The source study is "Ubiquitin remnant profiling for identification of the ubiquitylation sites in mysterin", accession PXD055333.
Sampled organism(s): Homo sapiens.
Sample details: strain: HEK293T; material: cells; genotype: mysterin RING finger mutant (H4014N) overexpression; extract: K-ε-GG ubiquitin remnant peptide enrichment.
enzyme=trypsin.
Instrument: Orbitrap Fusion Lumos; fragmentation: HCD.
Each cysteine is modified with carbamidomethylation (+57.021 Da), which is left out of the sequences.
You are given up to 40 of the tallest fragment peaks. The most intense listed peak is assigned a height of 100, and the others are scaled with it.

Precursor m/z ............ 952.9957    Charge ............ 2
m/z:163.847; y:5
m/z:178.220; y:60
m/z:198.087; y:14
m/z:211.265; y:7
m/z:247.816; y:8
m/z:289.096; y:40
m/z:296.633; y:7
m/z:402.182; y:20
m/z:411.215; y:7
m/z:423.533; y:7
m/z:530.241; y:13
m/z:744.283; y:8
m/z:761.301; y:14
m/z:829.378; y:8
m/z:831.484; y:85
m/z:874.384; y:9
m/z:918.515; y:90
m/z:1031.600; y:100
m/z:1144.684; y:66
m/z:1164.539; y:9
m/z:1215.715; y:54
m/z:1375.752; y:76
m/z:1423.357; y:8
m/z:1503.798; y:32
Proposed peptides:
1. GCALQCAILSPAFK(gg)VR | 0.99
Modified residues: a diglycine remnant of ubiquitin on K14; Chemical formula: C82H137N25O23S2; Theoretical neutral mass: 1903.9761 Da; Intensity explained: 81%; Backbone bonds with an ion: 8 of 15; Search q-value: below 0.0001
Annotation: 289.10 b3, 402.18 b4, 530.24 b5, 744.28 b7-NH3, 761.30 b7, 831.48 y6, 874.38 b8, 918.52 y7, 1031.60 y8, 1144.68 y9, 1215.72 y10, 1375.75 y11, 1503.80 y12